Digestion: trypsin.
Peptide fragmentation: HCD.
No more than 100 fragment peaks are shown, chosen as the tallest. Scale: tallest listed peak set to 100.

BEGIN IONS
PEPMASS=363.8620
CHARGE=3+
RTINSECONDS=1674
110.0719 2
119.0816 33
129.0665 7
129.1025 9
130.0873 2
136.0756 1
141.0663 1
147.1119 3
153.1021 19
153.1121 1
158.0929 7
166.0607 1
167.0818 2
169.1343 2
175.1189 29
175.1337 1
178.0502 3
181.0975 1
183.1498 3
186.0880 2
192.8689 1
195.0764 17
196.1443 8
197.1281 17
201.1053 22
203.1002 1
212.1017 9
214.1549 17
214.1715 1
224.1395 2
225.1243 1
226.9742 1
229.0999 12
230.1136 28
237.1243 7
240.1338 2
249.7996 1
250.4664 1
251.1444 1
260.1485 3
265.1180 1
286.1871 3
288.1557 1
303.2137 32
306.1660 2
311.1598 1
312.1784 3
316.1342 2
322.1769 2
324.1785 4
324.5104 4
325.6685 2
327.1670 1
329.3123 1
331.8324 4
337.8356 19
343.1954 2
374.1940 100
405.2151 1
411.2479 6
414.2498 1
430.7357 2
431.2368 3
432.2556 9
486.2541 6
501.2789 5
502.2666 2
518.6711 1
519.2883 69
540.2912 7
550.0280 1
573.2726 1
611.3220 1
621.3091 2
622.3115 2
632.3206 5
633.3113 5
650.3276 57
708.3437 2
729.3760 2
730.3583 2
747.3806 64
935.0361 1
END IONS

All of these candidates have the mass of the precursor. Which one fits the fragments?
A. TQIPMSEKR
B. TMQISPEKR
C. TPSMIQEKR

A

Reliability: 0.99
Assigned peaks: 158.0929 [y1-NH3+]; 175.1189 [y1+]; 201.1053 [internal PM-CO]; 212.1017 [b2-H2O+]; 229.0999 [internal PM]; 230.1136 [b2+]; 249.7996 [y6+++]; 251.1444 [y4-H2O++]; 260.1485 [y4++]; 286.1871 [y2-NH3+]; 303.2137 [y2+]; 316.1342 [internal PMS]; 325.6685 [y5++]; 343.1954 [b3+]; 374.1940 [y6++]; 414.2498 [y3-H2O+]; 430.7357 [y7++]; 432.2556 [y3+]; 486.2541 [y8-NH3++]; 501.2789 [y4-H2O+]; 502.2666 [y4-NH3+]; 519.2883 [y4+]; 573.2726 [internal PMSEK]; 632.3206 [y5-H2O+]; 650.3276 [y5+]; 729.3760 [y6-H2O+]; 730.3583 [y6-NH3+]; 747.3806 [y6+]